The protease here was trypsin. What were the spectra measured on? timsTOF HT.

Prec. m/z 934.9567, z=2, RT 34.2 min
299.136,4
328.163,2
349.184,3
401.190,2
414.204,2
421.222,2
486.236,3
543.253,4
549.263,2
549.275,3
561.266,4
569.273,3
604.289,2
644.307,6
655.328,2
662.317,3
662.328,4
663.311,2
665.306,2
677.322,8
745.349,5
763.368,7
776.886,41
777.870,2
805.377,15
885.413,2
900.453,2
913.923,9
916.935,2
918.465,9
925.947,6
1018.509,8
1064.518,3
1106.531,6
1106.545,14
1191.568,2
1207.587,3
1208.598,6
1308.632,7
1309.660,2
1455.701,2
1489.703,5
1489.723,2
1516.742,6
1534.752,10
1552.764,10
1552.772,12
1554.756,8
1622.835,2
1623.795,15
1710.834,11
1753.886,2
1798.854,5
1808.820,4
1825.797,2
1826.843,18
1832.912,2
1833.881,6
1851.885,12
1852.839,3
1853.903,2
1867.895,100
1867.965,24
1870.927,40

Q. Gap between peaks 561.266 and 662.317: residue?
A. Delta = 101.051; match: threonine (T) (residue mass 101.048).

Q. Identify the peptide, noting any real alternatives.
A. SASAPFTTSTLQQEASSR
Confidence in the match: secure

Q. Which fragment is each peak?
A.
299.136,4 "b4-H2O"
328.163,2 "?"
349.184,3 "y3"
401.190,2 "?"
414.204,2 "b5"
421.222,2 "?"
486.236,3 "?"
543.253,4 "b6-H2O"
549.263,2 "y5"
549.275,3 "?"
561.266,4 "b6"
569.273,3 "?"
604.289,2 "y11++"
644.307,6 "b7-H2O"
655.328,2 "?"
662.317,3 "b7"
662.328,4 "?"
663.311,2 "?"
665.306,2 "?"
677.322,8 "y6"
745.349,5 "b8-H2O"
763.368,7 "b8"
776.886,41 "y14++"
777.870,2 "?"
805.377,15 "y7"
885.413,2 "?"
900.453,2 "y8-H2O"
913.923,9 "?"
916.935,2 "?"
918.465,9 "y8"
925.947,6 "precursor-H2O++"
1018.509,8 "?"
1064.518,3 "b11"
1106.531,6 "?"
1106.545,14 "y10"
1191.568,2 "?"
1207.587,3 "y11"
1208.598,6 "?"
1308.632,7 "y12"
1309.660,2 "?"
1455.701,2 "y13"
1489.703,5 "?"
1489.723,2 "?"
1516.742,6 "?"
1534.752,10 "y14-H2O"
1552.764,10 "y14"
1552.772,12 "?"
1554.756,8 "?"
1622.835,2 "?"
1623.795,15 "y15"
1710.834,11 "y16"
1753.886,2 "?"
1798.854,5 "?"
1808.820,4 "?"
1825.797,2 "?"
1826.843,18 "?"
1832.912,2 "?"
1833.881,6 "?"
1851.885,12 "?"
1852.839,3 "?"
1853.903,2 "?"
1867.895,100 "?"
1867.965,24 "?"
1870.927,40 "?"